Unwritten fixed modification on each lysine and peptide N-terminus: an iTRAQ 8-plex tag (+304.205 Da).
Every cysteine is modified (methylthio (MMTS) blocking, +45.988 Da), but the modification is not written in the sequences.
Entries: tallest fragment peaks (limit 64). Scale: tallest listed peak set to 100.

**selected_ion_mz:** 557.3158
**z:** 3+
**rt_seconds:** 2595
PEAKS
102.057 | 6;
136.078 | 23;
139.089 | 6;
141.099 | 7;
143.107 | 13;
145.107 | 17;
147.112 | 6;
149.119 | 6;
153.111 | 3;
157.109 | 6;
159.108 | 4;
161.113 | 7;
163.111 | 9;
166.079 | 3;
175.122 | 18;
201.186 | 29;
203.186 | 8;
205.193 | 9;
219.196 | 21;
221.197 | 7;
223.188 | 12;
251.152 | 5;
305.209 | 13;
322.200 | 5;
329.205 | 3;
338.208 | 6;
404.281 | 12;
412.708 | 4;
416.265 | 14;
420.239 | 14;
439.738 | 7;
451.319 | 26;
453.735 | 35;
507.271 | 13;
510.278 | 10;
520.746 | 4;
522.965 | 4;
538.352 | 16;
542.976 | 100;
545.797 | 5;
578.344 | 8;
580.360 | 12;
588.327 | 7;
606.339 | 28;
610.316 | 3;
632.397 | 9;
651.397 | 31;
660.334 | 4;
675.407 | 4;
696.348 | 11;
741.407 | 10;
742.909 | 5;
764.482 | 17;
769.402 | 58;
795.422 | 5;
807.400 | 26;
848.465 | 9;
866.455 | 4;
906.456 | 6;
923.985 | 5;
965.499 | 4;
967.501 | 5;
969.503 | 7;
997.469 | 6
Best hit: DSVYHLAEK [almost certain]
Modifications: only the fixed ones
Elemental formula: C61[13C]14H120N18[15N]2O22
Theoretical neutral mass: 1668.9296 Da
Bonds covered: 8 of 8
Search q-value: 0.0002
Annotation:
420.24  b(1)
451.32  y(1)
453.74  b(5)++
507.27  b(2)
510.28  b(6)++
545.80  b(7)++
578.34  a(3)
580.36  y(2)
588.33  b(3)-H2O
606.34  b(3)
610.32  b(8)++
651.40  y(3)
741.41  a(4)
764.48  y(4)
769.40  b(4)
906.46  b(5)
Probably co-isolated: FEDVAAR/2 at m/z 556.31, with y(6) 660.33, b(3) 696.35, b(4) 795.42, b(5) 866.46

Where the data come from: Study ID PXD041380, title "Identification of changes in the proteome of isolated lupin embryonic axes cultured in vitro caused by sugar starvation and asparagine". Species listed for the study: Lupinus albus and Lupinus mutabilis. The study asks how sugar starvation and asparagine feeding change the proteome of lupin embryonic axes, with a focus on lipid breakdown, peroxisomes and autophagy. Embryonic axes of white lupin and Andean lupin were isolated from imbibed seeds and cultured for 96 h in the dark on Heller medium with or without 60 mM sucrose, each with or without 35 mM asparagine. Proteins were compared by multiplexed iTRAQ labelling in three independent experiments. Axes ground in liquid nitrogen, Tris buffer extraction, TCA/acetone precipitation, FASP digestion, iTRAQ 8plex labelling, pooled, high-pH reversed-phase fractionation (25 fractions), LC-MS/MS on Q Exactive. Sample details: material: embryonic axes; time: 96 h in vitro culture; medium: Heller medium. The peptides come from proteins digested with trypsin. Instrument | Q Exactive.